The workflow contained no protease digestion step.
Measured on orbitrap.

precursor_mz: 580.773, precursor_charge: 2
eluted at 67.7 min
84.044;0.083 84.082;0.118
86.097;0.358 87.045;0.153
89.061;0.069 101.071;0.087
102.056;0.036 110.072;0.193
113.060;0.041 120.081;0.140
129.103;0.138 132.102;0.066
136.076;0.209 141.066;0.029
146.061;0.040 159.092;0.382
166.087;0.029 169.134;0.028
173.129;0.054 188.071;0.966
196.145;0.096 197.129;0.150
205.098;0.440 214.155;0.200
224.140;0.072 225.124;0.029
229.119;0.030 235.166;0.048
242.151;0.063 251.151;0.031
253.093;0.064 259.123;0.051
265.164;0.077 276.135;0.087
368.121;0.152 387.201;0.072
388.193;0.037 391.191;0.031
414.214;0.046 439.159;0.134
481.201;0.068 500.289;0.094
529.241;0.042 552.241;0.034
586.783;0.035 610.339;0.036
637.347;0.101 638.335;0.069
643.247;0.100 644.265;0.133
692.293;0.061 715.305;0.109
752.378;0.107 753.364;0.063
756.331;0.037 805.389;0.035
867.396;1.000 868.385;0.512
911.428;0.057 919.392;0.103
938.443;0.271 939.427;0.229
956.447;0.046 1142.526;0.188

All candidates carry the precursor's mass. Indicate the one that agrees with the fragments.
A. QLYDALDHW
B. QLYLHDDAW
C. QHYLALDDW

Option B. b and y ions with a match: 5 for A, 7 for B and 2 for C.

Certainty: 99%
Fragment assignments: 205.098 is y1, 276.135 is y2, 643.247 is y5, 756.331 is y6, 919.392 is y7, 242.151 is b2, 956.447 is b8, 224.140 is b2-H2O, 225.124 is b2-NH3, 387.201 is b3-H2O, 388.193 is b3-NH3, 500.289 is b4-H2O, 637.347 is b5-H2O, 638.335 is b5-NH3, 752.378 is b6-H2O, 753.364 is b6-NH3, 867.396 is b7-H2O, 868.385 is b7-NH3, 938.443 is b8-H2O, 939.427 is b8-NH3, 101.071 is a1, 214.155 is a2, 251.151 is int(LH), 253.093 is int(HD), 368.121 is int(HDD), 414.214 is int(YLH), 439.159 is int(HDDA), 481.201 is int(LHDD), 529.241 is int(YLHD), 84.044 is immonium Q-NH3, 86.097 is immonium L/I, 110.072 is immonium H, 136.076 is immonium Y, 159.092 is immonium W